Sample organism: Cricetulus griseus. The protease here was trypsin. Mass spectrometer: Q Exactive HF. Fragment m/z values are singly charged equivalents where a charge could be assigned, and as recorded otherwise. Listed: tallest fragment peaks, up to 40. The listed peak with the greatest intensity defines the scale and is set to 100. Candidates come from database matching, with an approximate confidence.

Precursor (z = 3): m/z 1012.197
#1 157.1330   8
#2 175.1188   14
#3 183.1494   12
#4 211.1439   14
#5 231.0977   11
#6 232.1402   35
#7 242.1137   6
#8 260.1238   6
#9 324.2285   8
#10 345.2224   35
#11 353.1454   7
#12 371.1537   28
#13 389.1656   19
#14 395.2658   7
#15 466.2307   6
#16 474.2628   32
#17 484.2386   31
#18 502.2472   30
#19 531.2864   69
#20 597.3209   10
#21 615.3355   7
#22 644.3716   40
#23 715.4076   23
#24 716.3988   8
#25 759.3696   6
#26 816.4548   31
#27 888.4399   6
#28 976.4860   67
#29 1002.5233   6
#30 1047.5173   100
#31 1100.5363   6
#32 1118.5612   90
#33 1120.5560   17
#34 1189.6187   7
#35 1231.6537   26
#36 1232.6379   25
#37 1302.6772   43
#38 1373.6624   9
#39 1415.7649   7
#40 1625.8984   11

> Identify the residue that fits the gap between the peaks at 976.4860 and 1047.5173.
Taking the difference yields 71.0313, in agreement with alanine (A), residue mass 71.0371.

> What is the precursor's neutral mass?
Neutral mass = 3 × (m/z − 1.00728) = 3033.569 Da.

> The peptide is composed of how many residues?
The peptide has 30 residues.

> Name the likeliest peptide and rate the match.
SATEIIGSFLDSTSPLLAIAAC[+57.0215]TALGEIGR, probability 99%

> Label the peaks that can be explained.
y1 (175.1188); internal-PL-CO (183.1494); internal-PL (211.1439); internal-TE (231.0977); y2 (232.1402); b3-H2O (242.1137); b3 (260.1238); internal-PLL (324.2285); y3 (345.2224); b4-H2O (371.1537); b4 (389.1656); internal-PLLA (395.2658); y4 (474.2628); b5-H2O (484.2386); b5 (502.2472); y5 (531.2864); b6-H2O (597.3209); b6 (615.3355); y6 (644.3716); y7 (715.4076); y8 (816.4548); b9-H2O (888.4399); y9 (976.4860); y10 (1047.5173); y11-H2O (1100.5363); y11 (1118.5612); y12 (1231.6537); y13 (1302.6772); y14 (1415.7649); y16 (1625.8984)

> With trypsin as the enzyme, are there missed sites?
No missed sites.

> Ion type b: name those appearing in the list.
b3, b4, b5 and b6.

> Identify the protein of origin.
Proteasome adapter and scaffold protein ECM29 (Ecpas, A0A9J7JAL6), residues 793 to 822.